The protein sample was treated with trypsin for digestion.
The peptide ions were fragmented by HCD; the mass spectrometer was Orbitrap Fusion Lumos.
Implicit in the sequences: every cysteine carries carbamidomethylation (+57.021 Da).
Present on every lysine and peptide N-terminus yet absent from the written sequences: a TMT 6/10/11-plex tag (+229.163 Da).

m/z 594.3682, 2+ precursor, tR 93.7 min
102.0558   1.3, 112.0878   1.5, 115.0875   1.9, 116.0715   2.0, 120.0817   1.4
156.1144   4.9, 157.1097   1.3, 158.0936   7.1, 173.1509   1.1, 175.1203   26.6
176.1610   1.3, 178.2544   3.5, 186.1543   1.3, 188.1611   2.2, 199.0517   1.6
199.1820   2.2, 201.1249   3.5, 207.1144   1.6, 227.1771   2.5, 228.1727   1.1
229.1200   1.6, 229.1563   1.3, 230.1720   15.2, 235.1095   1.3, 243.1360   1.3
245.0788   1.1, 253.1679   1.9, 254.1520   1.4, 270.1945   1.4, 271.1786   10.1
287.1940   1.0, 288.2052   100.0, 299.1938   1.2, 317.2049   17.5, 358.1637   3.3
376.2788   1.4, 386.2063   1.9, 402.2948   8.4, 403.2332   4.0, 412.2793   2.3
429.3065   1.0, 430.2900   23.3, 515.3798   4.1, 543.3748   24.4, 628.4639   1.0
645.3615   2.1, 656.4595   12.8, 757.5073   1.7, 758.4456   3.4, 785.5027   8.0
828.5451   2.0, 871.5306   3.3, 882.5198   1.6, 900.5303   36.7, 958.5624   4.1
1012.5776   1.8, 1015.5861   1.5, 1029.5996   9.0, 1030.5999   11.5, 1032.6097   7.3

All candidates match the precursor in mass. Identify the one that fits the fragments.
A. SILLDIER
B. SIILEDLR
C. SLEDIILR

Candidate B: SIILEDLR.

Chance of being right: 0.99
Assigned peaks:
102.06 → immonium E
112.09 → immonium R-NH3
157.11 → y1-H2O
158.09 → y1-NH3
175.12 → y1
199.18 → internal-II-CO
201.12 → internal-DL-CO
227.18 → internal-II
229.12 → internal-DL
230.17 → whole tag
243.14 → internal-LE
245.08 → internal-ED
270.19 → y2-H2O
271.18 → y2-NH3
288.21 → y2
317.20 → b1
358.16 → internal-LED
386.21 → y3-NH3
402.29 → a2
403.23 → y3
412.28 → b2-H2O
430.29 → b2
515.38 → a3
543.37 → b3
628.46 → a4
645.36 → y5
656.46 → b4
757.51 → a5
758.45 → y6
785.50 → b5
871.53 → y7
882.52 → b6-H2O
900.53 → b6